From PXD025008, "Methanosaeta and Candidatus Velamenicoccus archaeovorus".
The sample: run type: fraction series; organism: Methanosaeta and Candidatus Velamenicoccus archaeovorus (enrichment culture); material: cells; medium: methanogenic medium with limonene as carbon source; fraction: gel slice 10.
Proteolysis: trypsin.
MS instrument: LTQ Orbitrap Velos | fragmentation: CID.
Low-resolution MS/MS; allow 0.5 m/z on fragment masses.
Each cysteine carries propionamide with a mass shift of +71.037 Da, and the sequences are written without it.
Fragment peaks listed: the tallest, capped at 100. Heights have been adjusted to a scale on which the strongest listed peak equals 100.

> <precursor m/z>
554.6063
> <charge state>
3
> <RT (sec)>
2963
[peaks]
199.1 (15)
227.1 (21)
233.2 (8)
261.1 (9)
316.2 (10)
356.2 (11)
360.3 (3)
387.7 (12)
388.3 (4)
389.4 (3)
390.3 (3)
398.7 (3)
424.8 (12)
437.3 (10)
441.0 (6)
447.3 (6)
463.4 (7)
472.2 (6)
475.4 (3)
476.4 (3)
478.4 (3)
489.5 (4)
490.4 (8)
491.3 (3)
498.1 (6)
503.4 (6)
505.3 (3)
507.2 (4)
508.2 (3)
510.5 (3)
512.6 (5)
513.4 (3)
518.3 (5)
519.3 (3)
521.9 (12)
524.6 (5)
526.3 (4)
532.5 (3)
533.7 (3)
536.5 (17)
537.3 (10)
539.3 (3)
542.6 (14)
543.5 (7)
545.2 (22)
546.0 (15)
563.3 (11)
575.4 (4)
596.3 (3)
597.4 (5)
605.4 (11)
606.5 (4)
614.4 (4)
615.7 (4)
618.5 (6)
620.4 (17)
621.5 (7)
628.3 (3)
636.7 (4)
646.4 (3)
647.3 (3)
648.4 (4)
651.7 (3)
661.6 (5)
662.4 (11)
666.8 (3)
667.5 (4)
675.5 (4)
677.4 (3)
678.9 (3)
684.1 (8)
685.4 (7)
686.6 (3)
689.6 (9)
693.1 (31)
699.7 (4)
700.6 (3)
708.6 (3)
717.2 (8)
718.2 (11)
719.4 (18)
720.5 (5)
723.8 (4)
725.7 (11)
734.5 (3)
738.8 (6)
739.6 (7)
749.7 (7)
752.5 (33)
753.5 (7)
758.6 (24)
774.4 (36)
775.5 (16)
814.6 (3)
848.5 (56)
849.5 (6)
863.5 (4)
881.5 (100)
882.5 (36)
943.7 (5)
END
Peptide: QPSSLTAEEVDNIMK
Est. probability: 99%
PTMs: none
Chemical formula: C69H116N18O27S
Matched intensity: 24%
Cleavages seen: 7 of 14
Observed mass: 1660.797 Da
Fragment annotation: {"261.1": "y2-NH3", "424.8": "y7++", "505.3": "y4", "521.9": "b10++", "614.4": "b6", "620.4": "y5", "621.5": "y5 isotope", "684.1": "b13-H2O++", "685.4": "b7", "686.6": "b7 isotope", "693.1": "b13++", "719.4": "y6", "720.5": "y6 isotope", "758.6": "b14++ or y14-H2O++", "814.6": "b8", "848.5": "y7", "849.5": "y7 isotope"}